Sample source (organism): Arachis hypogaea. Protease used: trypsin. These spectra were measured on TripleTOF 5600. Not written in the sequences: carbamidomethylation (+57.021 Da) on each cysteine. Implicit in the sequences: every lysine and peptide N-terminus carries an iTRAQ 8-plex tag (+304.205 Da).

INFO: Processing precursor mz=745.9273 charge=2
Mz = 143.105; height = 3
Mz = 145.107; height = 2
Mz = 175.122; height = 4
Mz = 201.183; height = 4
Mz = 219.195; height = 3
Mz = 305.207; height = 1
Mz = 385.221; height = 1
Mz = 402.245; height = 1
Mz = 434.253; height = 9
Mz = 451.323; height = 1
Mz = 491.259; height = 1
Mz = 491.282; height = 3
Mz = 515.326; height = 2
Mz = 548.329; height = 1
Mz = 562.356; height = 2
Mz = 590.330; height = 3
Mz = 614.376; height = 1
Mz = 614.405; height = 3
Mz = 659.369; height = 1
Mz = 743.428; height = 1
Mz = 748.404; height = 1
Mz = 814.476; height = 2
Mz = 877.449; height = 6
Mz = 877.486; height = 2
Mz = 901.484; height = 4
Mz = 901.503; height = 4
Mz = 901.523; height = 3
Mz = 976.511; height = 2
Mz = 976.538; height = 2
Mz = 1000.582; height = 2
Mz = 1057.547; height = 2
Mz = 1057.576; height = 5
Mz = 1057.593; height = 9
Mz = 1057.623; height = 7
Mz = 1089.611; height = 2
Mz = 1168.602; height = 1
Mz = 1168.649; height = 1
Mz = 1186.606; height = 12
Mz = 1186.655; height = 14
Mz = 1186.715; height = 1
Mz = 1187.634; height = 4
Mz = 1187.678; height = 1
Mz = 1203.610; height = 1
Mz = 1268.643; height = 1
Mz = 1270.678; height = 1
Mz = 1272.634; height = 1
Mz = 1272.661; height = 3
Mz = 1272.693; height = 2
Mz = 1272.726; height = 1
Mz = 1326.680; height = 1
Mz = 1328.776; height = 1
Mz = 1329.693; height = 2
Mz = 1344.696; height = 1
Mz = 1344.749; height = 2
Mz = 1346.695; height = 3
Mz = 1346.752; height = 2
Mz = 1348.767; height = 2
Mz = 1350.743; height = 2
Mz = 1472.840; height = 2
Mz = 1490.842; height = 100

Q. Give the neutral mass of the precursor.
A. In daltons, 1489.840, from (m/z − 1.00728) × 2.

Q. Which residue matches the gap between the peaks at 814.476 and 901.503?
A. The gap is 87.027, which matches serine (S), residue mass 87.032.

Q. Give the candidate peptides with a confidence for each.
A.
#1 EGVSAEVINLR (almost certain, 99%)

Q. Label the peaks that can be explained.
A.
175.122 y1
402.245 y3
515.326 y4
614.405 y5
743.428 y6
814.476 y7
901.503 y8
1000.582 y9
1057.593 y10
434.253 b1
491.282 b2
748.404 b5
877.449 b6
976.538 b7
1089.611 b8
385.221 y3-NH3
659.369 b4-H2O
1186.606 b9-NH3
562.356 a3
1490.842 parent